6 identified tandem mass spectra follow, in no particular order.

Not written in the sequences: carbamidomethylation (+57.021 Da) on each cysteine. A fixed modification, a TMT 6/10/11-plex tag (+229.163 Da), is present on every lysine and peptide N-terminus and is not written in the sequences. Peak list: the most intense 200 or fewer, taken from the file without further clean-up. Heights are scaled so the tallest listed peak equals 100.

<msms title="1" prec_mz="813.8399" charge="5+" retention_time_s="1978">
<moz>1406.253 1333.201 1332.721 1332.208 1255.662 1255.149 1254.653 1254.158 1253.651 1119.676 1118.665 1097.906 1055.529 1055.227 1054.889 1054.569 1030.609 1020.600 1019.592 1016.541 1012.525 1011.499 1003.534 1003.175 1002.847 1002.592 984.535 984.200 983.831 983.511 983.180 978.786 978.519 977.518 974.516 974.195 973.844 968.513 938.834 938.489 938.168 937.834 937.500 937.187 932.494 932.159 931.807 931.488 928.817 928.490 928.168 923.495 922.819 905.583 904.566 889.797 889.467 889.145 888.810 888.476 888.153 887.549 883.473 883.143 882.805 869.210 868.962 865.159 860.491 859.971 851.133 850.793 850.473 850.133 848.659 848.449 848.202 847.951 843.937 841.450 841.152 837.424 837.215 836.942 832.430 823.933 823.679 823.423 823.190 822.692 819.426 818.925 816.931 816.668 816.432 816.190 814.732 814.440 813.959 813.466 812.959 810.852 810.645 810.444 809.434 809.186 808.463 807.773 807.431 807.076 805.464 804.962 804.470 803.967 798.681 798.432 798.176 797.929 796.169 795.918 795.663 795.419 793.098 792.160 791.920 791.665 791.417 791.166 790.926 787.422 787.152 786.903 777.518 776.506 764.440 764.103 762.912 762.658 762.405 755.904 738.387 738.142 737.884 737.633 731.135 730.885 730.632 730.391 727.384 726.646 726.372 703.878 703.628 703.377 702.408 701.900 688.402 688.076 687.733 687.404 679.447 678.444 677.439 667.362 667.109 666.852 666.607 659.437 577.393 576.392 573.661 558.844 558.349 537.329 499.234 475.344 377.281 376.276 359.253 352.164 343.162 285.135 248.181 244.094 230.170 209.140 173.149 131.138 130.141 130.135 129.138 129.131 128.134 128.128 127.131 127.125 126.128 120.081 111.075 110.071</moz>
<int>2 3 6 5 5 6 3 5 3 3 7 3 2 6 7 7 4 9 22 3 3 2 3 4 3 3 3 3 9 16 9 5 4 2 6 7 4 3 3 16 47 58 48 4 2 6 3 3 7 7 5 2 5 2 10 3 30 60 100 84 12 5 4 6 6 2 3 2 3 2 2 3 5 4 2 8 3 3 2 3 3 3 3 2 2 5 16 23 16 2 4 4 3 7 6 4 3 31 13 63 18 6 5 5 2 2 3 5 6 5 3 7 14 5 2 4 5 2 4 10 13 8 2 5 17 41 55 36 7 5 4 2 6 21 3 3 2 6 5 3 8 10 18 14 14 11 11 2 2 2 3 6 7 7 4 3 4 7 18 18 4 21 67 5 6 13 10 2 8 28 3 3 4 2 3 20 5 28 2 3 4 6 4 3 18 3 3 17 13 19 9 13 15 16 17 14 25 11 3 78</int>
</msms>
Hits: {"GKWERPFEVKDTEEEDFHVDQVTTVK": "very high"}
Matched peaks: 110.07 (imm(H)), 111.08 (imm(H) M+1), 120.08 (imm(F)), 126.13 (reporter), 127.13 (reporter), 127.13 (reporter), 128.13 (reporter), 128.13 (reporter), 129.13 (reporter), 129.14 (reporter), 130.14 (reporter), 130.14 (reporter), 131.14 (reporter), 230.17 (cleaved tag), 244.09 (internal-DQ), 285.14 (internal-FH), 343.16 (internal-VDQ), 352.16 (internal-HVD), 359.25 (y1-NH3+), 376.28 (y1+), 377.28 (y1+ M+1), 475.34 (y2+), 499.23 (internal-DFHV), 558.35 (b5++), 576.39 (y3+), 577.39 (y3+ M+1), 659.44 (y4-H2O+), 677.44 (y4+), 678.44 (y4+ M+1), 679.45 (y4+ M+2), 687.40 (b11+++), 687.73 (b11+++ M+1), 701.90 (y10++), 702.41 (y10++ M+1), 764.10 (b13+++), 764.44 (b13+++ M+1), 776.51 (y5+), 810.44 (precursor-NH3^5), 810.65 (precursor-NH3^5 M+1), 810.85 (precursor-NH3^5 M+2), 850.13 (b15+++), 850.47 (b15+++ M+1), 887.55 (y6-NH3+), 888.48 (b16+++), 888.81 (b16+++ M+1), 889.15 (b16+++ M+2), 904.57 (y6+), 937.50 (b17+++), 937.83 (b17+++ M+1), 938.17 (b17+++ M+2), 983.18 (b18+++), 983.51 (b18+++ M+1), 1019.59 (y7+), 1020.60 (y7+ M+1), 1030.61 (b11++), 1118.67 (y8+), 1119.68 (y8+ M+1), 1332.21 (b16++), 1332.72 (b16++ M+1)

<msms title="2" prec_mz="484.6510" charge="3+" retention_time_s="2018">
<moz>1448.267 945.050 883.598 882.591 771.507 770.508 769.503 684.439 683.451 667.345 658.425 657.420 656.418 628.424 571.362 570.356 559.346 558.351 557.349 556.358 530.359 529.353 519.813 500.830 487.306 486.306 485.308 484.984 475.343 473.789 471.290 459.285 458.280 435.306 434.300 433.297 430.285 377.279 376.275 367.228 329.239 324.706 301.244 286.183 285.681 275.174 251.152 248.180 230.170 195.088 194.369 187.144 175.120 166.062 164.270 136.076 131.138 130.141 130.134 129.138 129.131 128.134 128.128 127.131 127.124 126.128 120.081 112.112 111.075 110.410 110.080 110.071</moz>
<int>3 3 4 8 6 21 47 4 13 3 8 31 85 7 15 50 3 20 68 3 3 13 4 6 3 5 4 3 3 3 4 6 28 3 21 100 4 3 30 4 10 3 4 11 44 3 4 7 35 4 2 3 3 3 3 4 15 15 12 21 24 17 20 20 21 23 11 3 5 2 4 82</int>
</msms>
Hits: {"VEVVLLHGK": "very high"}
Matched peaks: 110.07 (imm(H)), 111.08 (imm(H) M+1), 126.13 (reporter), 127.12 (reporter), 127.13 (reporter), 128.13 (reporter), 128.13 (reporter), 129.13 (reporter), 129.14 (reporter), 130.13 (reporter), 130.14 (reporter), 131.14 (reporter), 195.09 (internal-HG), 230.17 (cleaved tag), 251.15 (internal-LH), 285.68 (y3++), 286.18 (y3++ M+1), 301.24 (a1+), 329.24 (b1+), 376.28 (y1+), 377.28 (y1+ M+1), 430.29 (a2+), 433.30 (y2+), 434.30 (y2+ M+1), 435.31 (y2+ M+2), 458.28 (b2+), 459.29 (b2+ M+1), 529.35 (a3+), 530.36 (a3+ M+1), 557.35 (b3+), 558.35 (b3+ M+1), 570.36 (y3+), 571.36 (y3+ M+1), 628.42 (a4+), 656.42 (b4+), 657.42 (b4+ M+1), 658.43 (b4+ M+2), 769.50 (b5+), 770.51 (b5+ M+1), 771.51 (b5+ M+2), 882.59 (b6+), 883.60 (b6+ M+1)

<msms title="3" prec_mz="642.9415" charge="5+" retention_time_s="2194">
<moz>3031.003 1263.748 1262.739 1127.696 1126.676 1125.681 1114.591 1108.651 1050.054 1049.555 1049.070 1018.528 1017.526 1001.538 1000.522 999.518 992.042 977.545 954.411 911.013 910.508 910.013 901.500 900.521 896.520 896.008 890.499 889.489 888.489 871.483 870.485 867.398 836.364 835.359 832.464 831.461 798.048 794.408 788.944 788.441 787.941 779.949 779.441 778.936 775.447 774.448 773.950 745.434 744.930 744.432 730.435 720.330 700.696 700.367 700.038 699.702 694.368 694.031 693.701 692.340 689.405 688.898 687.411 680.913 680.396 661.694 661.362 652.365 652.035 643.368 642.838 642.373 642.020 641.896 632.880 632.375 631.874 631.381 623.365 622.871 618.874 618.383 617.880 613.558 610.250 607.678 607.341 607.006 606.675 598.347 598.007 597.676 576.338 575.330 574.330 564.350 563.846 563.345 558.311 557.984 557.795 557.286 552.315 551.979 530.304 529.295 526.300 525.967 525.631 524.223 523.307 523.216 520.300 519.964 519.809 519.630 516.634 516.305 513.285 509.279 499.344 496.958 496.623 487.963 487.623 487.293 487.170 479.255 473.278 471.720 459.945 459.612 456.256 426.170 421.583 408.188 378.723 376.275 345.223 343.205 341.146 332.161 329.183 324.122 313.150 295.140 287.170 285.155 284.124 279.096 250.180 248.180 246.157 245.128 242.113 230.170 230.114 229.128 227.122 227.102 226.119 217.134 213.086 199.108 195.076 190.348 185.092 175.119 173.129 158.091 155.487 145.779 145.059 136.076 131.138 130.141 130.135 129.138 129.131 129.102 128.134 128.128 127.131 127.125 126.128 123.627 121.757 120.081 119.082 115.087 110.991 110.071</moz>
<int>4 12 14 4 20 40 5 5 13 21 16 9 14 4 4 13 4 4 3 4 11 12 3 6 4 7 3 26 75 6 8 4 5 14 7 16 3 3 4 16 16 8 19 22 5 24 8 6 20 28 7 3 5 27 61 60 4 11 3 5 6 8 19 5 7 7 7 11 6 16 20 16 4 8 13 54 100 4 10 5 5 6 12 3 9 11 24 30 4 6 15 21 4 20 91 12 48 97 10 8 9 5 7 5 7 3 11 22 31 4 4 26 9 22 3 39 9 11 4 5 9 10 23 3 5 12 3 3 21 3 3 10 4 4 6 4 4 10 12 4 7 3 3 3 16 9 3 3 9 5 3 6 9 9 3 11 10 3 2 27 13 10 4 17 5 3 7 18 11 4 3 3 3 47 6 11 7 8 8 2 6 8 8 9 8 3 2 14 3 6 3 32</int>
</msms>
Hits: {"IRPLTSLDHPQSPFYDPEGGSITQVAR": "very high"}
Matched peaks: 110.07 (imm(H)), 120.08 (imm(F)), 126.13 (reporter), 127.13 (reporter), 127.13 (reporter), 128.13 (reporter), 128.13 (reporter), 129.13 (reporter), 129.14 (reporter), 130.14 (reporter), 130.14 (reporter), 131.14 (reporter), 136.08 (imm(Y)), 145.06 (internal-GS), 158.09 (y1-NH3+), 175.12 (y1+), 185.09 (internal-SP), 199.11 (internal-PE-CO), 213.09 (internal-DP), 217.13 (internal-PF-CO), 226.12 (internal-PQ), 227.10 (internal-PE), 227.12 (internal-PQ M+1), 229.13 (y2-NH3+), 230.11 (internal-TQ), 230.17 (cleaved tag), 245.13 (internal-PF), 246.16 (y2+), 250.18 (b2++), 279.10 (internal-YD), 284.12 (internal-PEG), 295.14 (internal-PQS-H2O), 313.15 (internal-PQS), 329.18 (internal-TQV), 332.16 (internal-SPF), 341.15 (internal-PEGG), 345.22 (y3+), 378.72 (y7-H2O++), 408.19 (internal-PFY), 421.58 (b9+++), 456.26 (y4-NH3+), 473.28 (y4+), 496.62 (b11+++), 496.96 (b11+++ M+1), 509.28 (y10++), 523.22 (internal-PFYD), 524.22 (internal-PFYD M+1), 525.63 (b12+++), 525.97 (b12+++ M+1), 526.30 (b12+++ M+2), 557.80 (y11++), 557.98 (b13+++), 563.35 (b8++), 563.85 (b8++ M+1), 564.35 (b8++ M+2), 574.33 (y5+), 575.33 (y5+ M+1), 576.34 (y5+ M+2), 607.01 (b14+++), 607.34 (b14+++ M+1), 607.68 (b14+++ M+2), 622.87 (b9-H2O++), 623.37 (b9-NH3++), 631.87 (b9++), 632.38 (b9++ M+1), 632.88 (b9++ M+2), 661.36 (b15+++), 661.69 (b15+++ M+1), 680.40 (b10++), 687.41 (y6+), 699.70 (b16+++), 700.04 (b16+++ M+1), 700.37 (b16+++ M+2), 700.70 (b16+++ M+3), 720.33 (internal-PQSPFY), 744.43 (b11++), 744.93 (b11++ M+1), 745.43 (b11++ M+2), 774.45 (y7+), 775.45 (y7+ M+1), 778.94 (b12-H2O++), 779.44 (b12-H2O++ M+1), 779.95 (b12-H2O++ M+2), 787.94 (b12++), 788.44 (b12++ M+1), 788.94 (b12++ M+2), 831.46 (y8+), 832.46 (y8+ M+1), 870.49 (y9-H2O+), 871.48 (y9-H2O+ M+1), 888.49 (y9+), 889.49 (y9+ M+1), 890.50 (y9+ M+2), 901.50 (b14-NH3++), 910.01 (b14++), 910.51 (b14++ M+1), 911.01 (b14++ M+2), 999.52 (y10-H2O+), 1000.52 (y10-H2O+ M+1), 1017.53 (y10+), 1018.53 (y10+ M+1), 1049.07 (b16++), 1108.65 (b8-NH3+), 1114.59 (y11+), 1125.68 (b8+), 1126.68 (b8+ M+1), 1262.74 (b9+), 1263.75 (b9+ M+1)

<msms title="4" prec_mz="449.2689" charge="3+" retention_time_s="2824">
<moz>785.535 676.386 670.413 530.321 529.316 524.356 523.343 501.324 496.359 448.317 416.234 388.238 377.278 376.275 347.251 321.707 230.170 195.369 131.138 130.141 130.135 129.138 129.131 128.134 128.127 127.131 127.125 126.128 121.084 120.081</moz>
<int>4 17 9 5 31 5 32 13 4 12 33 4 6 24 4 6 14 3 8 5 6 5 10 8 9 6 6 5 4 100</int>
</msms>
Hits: {"GEIFFFK": "very high"}
Matched peaks: 120.08 (imm(F)), 121.08 (imm(F) M+1), 126.13 (reporter), 127.13 (reporter), 127.13 (reporter), 128.13 (reporter), 128.13 (reporter), 129.13 (reporter), 129.14 (reporter), 130.14 (reporter), 130.14 (reporter), 131.14 (reporter), 230.17 (cleaved tag), 376.28 (y1+), 377.28 (y1+ M+1), 388.24 (a2+), 416.23 (b2+), 501.32 (a3+), 523.34 (y2+), 529.32 (b3+), 530.32 (b3+ M+1), 670.41 (y3+), 676.39 (b4+)

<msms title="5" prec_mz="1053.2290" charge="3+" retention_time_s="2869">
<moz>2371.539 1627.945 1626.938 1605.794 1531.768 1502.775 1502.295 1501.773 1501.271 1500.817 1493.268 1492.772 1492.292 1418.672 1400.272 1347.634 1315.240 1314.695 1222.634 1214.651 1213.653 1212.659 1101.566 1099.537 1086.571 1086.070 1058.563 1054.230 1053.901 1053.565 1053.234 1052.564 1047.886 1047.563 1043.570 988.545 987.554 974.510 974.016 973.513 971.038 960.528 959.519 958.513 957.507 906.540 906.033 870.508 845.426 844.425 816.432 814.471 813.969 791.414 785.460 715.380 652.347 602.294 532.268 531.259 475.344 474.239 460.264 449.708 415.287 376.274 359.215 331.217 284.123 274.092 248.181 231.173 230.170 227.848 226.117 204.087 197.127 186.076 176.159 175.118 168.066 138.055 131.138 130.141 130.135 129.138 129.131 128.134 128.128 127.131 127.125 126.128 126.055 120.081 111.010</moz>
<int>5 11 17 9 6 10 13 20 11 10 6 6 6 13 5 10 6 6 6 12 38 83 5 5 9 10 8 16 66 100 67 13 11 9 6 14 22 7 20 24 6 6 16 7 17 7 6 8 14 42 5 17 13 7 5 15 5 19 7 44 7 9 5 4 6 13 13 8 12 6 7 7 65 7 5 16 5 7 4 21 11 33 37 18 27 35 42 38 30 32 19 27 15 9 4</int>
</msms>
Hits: {"EGDALELTCEAIGKPQPVMVTWVR": "very high"}
Matched peaks: 126.13 (reporter), 127.13 (reporter), 127.13 (reporter), 128.13 (reporter), 128.13 (reporter), 129.13 (reporter), 129.14 (reporter), 130.14 (reporter), 130.14 (reporter), 131.14 (reporter), 175.12 (y1+), 197.13 (internal-PV), 226.12 (internal-PQ), 230.17 (cleaved tag), 231.17 (cleaved tag M+1), 331.22 (a1+), 359.22 (b1+), 415.29 (internal-GK), 460.26 (y3+), 531.26 (b3+), 602.29 (b4+), 652.35 (internal-PQPVMV), 715.38 (b5+), 785.46 (y11++), 791.41 (y6+), 813.97 (y12++), 814.47 (y12++ M+1), 816.43 (a6+), 844.43 (b6+), 845.43 (b6+ M+1), 870.51 (y13++), 906.03 (y14++), 906.54 (y14++ M+1), 957.51 (b7+), 958.51 (b7+ M+1), 973.51 (b14++), 974.02 (b14++ M+1), 974.51 (b14++ M+2), 987.55 (y8+), 1047.56 (precursor-NH3+++), 1053.23 (precursor+++), 1053.57 (precursor+++ M+1), 1053.90 (precursor+++ M+2), 1054.23 (precursor+++ M+3), 1058.56 (b8+), 1086.07 (b16++), 1086.57 (b16++ M+1), 1212.66 (y10+), 1213.65 (y10+ M+1), 1214.65 (y10+ M+2), 1347.63 (b10+), 1418.67 (b11+), 1492.29 (b23++), 1531.77 (b12+), 1626.94 (y12+), 1627.95 (y12+ M+1)

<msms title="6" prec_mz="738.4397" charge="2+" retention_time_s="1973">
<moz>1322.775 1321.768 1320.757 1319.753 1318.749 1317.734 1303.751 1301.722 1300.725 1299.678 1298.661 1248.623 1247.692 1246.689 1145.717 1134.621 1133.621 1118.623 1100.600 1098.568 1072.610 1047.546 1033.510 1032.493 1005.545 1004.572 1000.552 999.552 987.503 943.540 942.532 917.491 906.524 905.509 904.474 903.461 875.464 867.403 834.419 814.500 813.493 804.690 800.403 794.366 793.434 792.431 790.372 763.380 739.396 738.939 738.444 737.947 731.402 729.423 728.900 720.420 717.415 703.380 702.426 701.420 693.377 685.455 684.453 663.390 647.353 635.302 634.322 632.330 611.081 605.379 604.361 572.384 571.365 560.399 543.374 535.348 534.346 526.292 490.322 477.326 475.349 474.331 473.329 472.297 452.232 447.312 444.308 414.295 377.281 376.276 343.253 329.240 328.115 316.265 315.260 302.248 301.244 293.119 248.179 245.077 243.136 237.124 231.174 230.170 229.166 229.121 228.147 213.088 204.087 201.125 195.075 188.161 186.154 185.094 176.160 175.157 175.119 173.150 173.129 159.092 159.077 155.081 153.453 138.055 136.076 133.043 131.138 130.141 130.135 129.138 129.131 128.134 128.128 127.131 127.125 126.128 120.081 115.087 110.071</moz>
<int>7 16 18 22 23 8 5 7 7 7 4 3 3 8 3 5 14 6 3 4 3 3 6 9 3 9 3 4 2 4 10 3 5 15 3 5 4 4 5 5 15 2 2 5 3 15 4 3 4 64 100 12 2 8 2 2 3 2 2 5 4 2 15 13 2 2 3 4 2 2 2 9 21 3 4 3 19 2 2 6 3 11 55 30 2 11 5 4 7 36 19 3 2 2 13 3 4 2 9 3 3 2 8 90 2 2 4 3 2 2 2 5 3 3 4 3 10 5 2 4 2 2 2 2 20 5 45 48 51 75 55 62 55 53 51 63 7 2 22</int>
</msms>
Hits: {"IEVLEEGTK": "very high"}
Matched peaks: 126.13 (reporter), 127.13 (reporter), 127.13 (reporter), 128.13 (reporter), 128.13 (reporter), 129.13 (reporter), 129.14 (reporter), 130.14 (reporter), 130.14 (reporter), 131.14 (reporter), 230.17 (cleaved tag), 231.17 (cleaved tag M+1), 315.26 (a1+), 316.27 (a1+ M+1), 343.25 (b1+), 376.28 (y1+), 377.28 (y1+ M+1), 444.31 (a2+), 472.30 (b2+), 477.33 (y2+), 534.35 (y3+), 535.35 (y3+ M+1), 543.37 (a3+), 571.37 (b3+), 663.39 (y4+), 684.45 (b4+), 685.46 (b4+ M+1), 729.42 (precursor-H2O++), 738.44 (precursor++), 738.94 (precursor++ M+1), 792.43 (y5+), 793.43 (y5+ M+1), 813.49 (b5+), 814.50 (b5+ M+1), 905.51 (y6+), 942.53 (b6+), 943.54 (b6+ M+1), 999.55 (b7+), 1000.55 (b7+ M+1), 1004.57 (y7+), 1072.61 (a8+), 1100.60 (b8+), 1133.62 (y8+), 1134.62 (y8+ M+1)

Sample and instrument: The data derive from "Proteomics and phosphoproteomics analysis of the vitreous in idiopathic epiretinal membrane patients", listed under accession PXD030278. Sampled organism(s): Homo sapiens. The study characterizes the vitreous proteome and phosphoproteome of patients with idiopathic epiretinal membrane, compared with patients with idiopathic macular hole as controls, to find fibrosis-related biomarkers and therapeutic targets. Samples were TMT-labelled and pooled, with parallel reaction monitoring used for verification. Conditions of this sample: material: vitreous humor. The proteins underwent trypsin digestion. The spectra come from Orbitrap Exploris 480, and fragmentation was by HCD.